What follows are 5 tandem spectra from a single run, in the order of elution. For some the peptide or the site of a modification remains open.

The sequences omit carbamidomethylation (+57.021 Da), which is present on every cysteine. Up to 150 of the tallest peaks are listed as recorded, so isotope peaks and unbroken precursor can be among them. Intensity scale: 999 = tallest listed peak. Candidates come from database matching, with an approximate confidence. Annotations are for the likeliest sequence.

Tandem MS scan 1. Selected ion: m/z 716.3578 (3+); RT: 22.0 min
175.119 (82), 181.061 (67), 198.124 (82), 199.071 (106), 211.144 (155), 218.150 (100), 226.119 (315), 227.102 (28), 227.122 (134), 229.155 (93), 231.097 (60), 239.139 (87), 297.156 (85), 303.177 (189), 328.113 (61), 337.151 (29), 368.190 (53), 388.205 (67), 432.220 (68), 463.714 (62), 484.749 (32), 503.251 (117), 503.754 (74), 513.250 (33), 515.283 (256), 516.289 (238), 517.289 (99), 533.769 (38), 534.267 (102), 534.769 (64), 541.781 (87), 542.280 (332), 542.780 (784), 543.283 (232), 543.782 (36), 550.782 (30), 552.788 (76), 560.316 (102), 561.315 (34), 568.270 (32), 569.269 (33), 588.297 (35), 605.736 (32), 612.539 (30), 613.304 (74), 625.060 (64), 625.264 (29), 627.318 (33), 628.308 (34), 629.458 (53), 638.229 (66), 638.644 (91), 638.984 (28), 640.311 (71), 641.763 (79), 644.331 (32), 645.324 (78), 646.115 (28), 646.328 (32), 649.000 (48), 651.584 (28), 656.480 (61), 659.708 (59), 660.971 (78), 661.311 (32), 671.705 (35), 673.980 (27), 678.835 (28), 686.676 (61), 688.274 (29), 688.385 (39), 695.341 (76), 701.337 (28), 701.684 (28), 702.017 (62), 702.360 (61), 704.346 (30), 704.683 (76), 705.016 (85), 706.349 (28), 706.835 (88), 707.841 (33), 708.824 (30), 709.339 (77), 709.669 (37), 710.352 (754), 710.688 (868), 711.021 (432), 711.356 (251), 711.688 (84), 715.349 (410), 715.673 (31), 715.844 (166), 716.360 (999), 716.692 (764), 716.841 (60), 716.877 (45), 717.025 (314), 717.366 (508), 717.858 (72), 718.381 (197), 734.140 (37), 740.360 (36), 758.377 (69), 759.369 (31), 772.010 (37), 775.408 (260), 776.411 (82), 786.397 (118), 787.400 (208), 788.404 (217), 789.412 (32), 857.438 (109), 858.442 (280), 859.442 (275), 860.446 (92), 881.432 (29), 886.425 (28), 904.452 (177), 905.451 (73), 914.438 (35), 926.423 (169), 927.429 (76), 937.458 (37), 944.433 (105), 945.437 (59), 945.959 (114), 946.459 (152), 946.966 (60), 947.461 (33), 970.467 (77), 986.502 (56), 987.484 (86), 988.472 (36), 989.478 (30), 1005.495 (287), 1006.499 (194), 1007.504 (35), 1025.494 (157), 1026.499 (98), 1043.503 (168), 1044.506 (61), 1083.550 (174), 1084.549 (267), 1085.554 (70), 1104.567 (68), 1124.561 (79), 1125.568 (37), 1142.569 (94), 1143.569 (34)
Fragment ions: 175.119 y1 +R; 303.177 y2 +Q; 432.220 y3 +E; 560.316 y4 +K; 688.385 y5 +Q; 775.408 y6 +S; 388.205 y6^2+; 904.452 y7 +E; 1005.495 y8 +T; 503.251 y8^2+; 1104.567 y9 +V; 552.788 y9^2+; 695.341 y12^2+ +GEV; 644.331 b5; 758.377 b6 +N; 944.433 b8 +GE; 1043.503 b9 +V; 1142.569 b10 +V; 858.442 b15^2+; 886.425 y7-18; 987.484 y8-18; 988.472 y8-17; 627.318 b5-17; 740.360 b6-18; 926.423 b8-18; 463.714 b8-18^2+; 1025.494 b9-18; 513.250 b9-18^2+; 1124.561 b10-18; 613.304 b11-18^2+; 914.438 b16-17^2+; 710.352 precursor-18^3+; 716.360 precursor^3+; 503.754 y8^2+ isotope; 561.315 y4 isotope; 710.688 precursor-18^3+ isotope; 711.021 precursor-18^3+ 2nd isotope; 711.356 precursor-18^3+ 3rd isotope; 716.692 precursor^3+ isotope; 717.025 precursor^3+ 2nd isotope; 717.366 precursor^3+ 3rd isotope; 776.411 y6 isotope; 905.451 y7 isotope; 927.429 b8-18 isotope; 945.437 b8 isotope; 989.478 y8-17 isotope; 1006.499 y8 isotope; 1007.504 y8 2nd isotope; 1026.499 b9-18 isotope; 1044.506 b9 isotope; 1125.568 b10-18 isotope; 1143.569 b10 isotope
Peptide matches:
1. (carb)-TIETRNGEVVTESQKEQR | favoured

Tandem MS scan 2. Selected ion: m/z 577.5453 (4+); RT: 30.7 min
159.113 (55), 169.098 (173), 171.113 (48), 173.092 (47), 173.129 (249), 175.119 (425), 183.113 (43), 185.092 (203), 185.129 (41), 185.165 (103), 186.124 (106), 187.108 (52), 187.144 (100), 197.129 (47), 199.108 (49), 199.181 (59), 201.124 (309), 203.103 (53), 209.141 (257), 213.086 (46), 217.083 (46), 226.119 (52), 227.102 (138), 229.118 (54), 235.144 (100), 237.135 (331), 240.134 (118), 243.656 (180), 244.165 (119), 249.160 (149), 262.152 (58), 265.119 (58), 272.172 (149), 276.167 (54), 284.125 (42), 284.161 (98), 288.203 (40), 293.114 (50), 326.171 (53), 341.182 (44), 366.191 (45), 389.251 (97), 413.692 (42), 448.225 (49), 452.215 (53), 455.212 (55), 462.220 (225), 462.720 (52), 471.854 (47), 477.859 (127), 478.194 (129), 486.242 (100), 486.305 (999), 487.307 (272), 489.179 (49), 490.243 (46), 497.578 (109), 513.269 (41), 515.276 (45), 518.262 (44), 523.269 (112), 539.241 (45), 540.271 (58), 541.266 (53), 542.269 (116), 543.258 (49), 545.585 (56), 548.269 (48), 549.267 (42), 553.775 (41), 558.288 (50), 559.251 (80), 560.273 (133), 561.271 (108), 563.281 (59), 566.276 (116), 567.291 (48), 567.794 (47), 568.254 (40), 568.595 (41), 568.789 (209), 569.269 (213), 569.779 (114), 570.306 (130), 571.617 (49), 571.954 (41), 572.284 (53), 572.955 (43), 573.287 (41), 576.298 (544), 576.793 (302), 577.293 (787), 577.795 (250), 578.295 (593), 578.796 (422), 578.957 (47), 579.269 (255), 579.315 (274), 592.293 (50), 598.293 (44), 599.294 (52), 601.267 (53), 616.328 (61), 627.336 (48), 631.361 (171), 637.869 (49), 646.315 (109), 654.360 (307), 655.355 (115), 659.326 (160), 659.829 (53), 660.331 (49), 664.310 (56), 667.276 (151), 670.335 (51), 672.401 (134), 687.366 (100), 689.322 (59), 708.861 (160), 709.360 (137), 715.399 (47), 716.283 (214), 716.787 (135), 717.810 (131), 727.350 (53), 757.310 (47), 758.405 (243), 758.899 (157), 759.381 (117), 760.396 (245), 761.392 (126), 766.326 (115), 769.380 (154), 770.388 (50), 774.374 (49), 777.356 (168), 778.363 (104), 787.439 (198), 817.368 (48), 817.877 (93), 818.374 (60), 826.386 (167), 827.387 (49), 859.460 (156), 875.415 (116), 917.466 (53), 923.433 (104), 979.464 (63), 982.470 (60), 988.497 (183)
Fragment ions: 175.119 y1 +R; 276.167 y2 +T; 389.251 y3 +I; 486.305 y4 +P; 243.656 y4^2+; 672.401 y6 +SV; 787.439 y7 +D; 237.135 b2 +HV; 186.124 y3-18^2+; 235.144 y4-17^2+; 366.191 b3-18; 209.141 a2; 284.161 internal SVP; 513.269 internal PASKE; 487.307 y4 isotope
Peptide matches:
1. HVFGKPASKENCYDSVPITR at M+2 | probable
Molecular formula: C101H157N29O31S
Theoretical neutral mass: 2304.1321 Da
From protein: Coronin-2A (CORO2A, Q92828)

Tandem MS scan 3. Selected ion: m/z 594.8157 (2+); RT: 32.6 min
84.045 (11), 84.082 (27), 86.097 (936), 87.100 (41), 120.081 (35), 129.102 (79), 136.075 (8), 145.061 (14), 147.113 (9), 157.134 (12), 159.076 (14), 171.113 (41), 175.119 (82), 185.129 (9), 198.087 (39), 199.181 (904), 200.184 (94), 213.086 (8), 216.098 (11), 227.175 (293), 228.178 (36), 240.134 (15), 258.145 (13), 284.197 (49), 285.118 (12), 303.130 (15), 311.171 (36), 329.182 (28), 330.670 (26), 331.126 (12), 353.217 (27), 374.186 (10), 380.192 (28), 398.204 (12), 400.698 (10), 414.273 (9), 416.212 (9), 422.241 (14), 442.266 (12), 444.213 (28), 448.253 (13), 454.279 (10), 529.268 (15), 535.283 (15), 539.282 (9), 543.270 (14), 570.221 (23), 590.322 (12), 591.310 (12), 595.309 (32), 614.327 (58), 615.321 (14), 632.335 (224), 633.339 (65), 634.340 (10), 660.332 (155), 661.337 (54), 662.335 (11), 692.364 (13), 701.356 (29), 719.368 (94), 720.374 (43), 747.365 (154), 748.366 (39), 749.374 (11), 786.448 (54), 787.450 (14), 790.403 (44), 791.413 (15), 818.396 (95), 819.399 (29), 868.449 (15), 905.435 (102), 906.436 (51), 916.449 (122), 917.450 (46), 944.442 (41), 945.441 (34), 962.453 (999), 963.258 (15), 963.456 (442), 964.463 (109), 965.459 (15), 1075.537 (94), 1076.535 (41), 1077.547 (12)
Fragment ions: 175.119 y1 +R; 448.253 y4 +SSV; 535.283 y5 +S; 632.335 y6 +P; 747.365 y7 +S(fo); 374.186 y7^2+; 818.396 y8 +A; 905.435 y9 +S; 962.453 y10 +G; 1075.537 y11 +L; 227.175 b2 +LL; 284.197 b3 +G; 442.266 b5 +SA; 614.327 y6-18; 400.698 y8-18^2+; 444.213 y9-18^2+; 944.442 y10-18; 529.268 y11-18^2+; 353.217 b4-18; 539.282 b6-18; 199.181 a2; 414.273 a5; 145.061 internal GS; 159.076 internal SA; 171.113 internal LG; 198.087 internal GSA-18; 213.086 internal S(fo)P; 216.098 internal GSA; 240.134 internal LGS-18; 258.145 internal LGS; 329.182 internal LGSA; 331.126 internal GSAS(fo); 86.097 L/I immonium; 87.100 L/I immonium isotope; 200.184 a2 isotope; 228.178 b2 isotope; 633.339 y6 isotope; 634.340 y6 2nd isotope; 748.366 y7 isotope; 749.374 y7 2nd isotope; 819.399 y8 isotope; 906.436 y9 isotope; 945.441 y10-18 isotope; 963.456 y10 isotope; 964.463 y10 2nd isotope; 965.459 y10 3rd isotope; 1076.535 y11 isotope; 1077.547 y11 2nd isotope
Peptide matches:
1. LLGSAS(fo)PSSSVR | probable
Molecular formula: C49H85N15O19
Theoretical neutral mass: 1187.6146 Da
From protein: Peripherin (PRPH, P41219)

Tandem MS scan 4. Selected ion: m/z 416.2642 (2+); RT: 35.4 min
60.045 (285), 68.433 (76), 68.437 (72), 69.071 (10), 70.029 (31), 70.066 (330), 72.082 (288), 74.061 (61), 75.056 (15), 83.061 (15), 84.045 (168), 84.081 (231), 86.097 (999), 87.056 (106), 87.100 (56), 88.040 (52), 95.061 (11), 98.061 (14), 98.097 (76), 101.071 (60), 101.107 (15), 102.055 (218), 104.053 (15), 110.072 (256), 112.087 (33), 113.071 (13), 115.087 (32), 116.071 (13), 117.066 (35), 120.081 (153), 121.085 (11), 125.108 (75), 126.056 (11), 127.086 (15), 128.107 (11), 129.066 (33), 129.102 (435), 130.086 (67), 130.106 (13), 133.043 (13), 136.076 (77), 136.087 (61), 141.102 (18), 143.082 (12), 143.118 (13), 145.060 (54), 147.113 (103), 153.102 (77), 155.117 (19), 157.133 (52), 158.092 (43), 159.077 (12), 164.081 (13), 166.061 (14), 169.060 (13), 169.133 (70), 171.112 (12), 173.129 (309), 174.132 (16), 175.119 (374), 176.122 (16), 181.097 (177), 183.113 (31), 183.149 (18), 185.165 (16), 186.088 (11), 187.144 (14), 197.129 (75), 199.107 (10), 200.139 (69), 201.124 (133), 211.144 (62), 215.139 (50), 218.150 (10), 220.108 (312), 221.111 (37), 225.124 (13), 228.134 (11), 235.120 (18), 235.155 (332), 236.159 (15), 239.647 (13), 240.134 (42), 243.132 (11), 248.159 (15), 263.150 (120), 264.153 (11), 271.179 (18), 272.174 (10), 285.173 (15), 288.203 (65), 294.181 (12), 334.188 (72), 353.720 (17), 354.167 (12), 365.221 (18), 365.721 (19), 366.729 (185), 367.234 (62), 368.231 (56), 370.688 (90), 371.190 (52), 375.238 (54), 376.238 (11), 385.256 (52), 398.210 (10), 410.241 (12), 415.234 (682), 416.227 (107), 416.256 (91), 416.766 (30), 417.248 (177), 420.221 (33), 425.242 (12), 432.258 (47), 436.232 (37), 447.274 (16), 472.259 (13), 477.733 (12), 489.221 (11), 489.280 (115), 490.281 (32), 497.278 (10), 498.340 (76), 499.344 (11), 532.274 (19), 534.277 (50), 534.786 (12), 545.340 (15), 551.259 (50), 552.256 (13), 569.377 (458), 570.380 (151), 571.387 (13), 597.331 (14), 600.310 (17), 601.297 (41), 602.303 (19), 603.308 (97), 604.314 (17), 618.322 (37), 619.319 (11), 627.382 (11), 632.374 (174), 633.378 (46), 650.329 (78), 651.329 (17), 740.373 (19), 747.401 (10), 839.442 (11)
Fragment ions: 175.119 y1 +R; 288.203 y2 +L; 385.256 y3 +P; 498.340 y4 +I; 569.377 y5 +A; 353.720 y6^2+ +H; 263.150 b2 +(+26)-VH; 334.188 b3 +A; 447.274 b4 +I; 158.092 y1-17; 271.179 y2-17; 368.231 y3-17; 98.097 a1; 235.155 a2; 70.066 P immonium; 72.082 V immonium; 86.097 L/I immonium; 110.072 H immonium; 112.087 R-17 immonium; 87.100 L/I immonium isotope; 176.122 y1 isotope; 236.159 a2 isotope; 264.153 b2 isotope; 499.344 y4 isotope; 570.380 y5 isotope; 571.387 y5 2nd isotope
Peptide matches:
1. (+26)-VHAIPLR | probable
Theoretical neutral mass: 830.5127 Da

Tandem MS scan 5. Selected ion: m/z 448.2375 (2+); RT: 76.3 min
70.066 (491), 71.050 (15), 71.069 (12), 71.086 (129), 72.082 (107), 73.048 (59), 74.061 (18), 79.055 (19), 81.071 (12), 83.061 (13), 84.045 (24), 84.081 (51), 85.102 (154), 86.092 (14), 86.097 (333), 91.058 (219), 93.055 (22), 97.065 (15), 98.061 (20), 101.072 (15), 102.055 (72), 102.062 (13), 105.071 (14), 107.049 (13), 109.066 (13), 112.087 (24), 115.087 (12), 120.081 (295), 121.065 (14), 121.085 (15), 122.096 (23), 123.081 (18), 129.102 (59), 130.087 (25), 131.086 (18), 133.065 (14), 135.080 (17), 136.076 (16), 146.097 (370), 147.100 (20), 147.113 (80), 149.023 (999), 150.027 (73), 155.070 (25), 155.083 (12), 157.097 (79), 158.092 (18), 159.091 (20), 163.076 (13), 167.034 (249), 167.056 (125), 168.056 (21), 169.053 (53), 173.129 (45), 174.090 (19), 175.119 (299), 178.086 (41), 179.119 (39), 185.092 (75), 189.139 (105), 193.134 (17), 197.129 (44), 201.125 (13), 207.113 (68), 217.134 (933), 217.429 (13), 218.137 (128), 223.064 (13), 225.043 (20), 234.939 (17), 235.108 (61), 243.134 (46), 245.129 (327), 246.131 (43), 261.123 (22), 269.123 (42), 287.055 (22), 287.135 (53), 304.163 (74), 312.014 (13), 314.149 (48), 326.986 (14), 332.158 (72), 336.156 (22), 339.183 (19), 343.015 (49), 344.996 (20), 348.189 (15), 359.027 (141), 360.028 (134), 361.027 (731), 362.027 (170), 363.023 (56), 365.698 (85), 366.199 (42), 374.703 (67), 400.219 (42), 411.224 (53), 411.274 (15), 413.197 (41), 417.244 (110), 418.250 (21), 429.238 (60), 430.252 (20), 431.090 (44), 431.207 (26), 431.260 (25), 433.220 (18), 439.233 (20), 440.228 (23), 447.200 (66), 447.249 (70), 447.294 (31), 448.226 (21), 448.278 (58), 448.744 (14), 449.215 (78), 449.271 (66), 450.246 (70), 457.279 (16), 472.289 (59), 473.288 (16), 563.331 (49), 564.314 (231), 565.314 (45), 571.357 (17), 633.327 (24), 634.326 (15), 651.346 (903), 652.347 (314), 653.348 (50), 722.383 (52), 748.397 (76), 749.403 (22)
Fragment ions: 175.119 y1 +R; 304.163 y2 +E; 417.244 y3 +I; 564.314 y4 +F; 651.346 y5 +S; 722.383 y6 +A; 174.090 b1 +(+26)-F; 245.129 b2 +A; 332.158 b3 +S; 158.092 y1-17; 287.135 y2-17; 400.219 y3-17; 314.149 b3-18; 146.097 a1; 217.134 a2; 439.233 precursor-18^2+; 207.113 internal SF-28; 235.108 internal SF; 243.134 internal IE; 348.189 internal SFI; 84.045 E-18 immonium; 86.097 L/I immonium; 102.055 E immonium; 112.087 R-17 immonium; 120.081 F immonium; 121.085 F immonium isotope; 147.100 a1 isotope; 218.137 a2 isotope; 246.131 b2 isotope; 418.250 y3 isotope; 565.314 y4 isotope; 652.347 y5 isotope; 653.348 y5 2nd isotope
Peptide matches:
1. (+26)-FASFIER | probable
Theoretical neutral mass: 894.4600 Da

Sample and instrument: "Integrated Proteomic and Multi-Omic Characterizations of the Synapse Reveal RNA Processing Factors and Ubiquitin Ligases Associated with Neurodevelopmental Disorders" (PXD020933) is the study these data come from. The study covers Homo sapiens and Mus musculus. The study maps the composition of the excitatory synapse by proteomics of postsynaptic density (PSD) preparations from human iPSC-derived induced neurons and third-trimester fetal human cortex. It also maps the interactors of the neurodevelopmental disorder proteins CUL3 and DDX3X by immunoprecipitation from adult mouse cortex, with IgG as control. Sample details: strain: hiPSC-derived induced neurons; material: induced neurons; time: 3 weeks; extract: postsynaptic density fraction. Proteins were cut into peptides with trypsin. Run on Q Exactive, fragmented with HCD.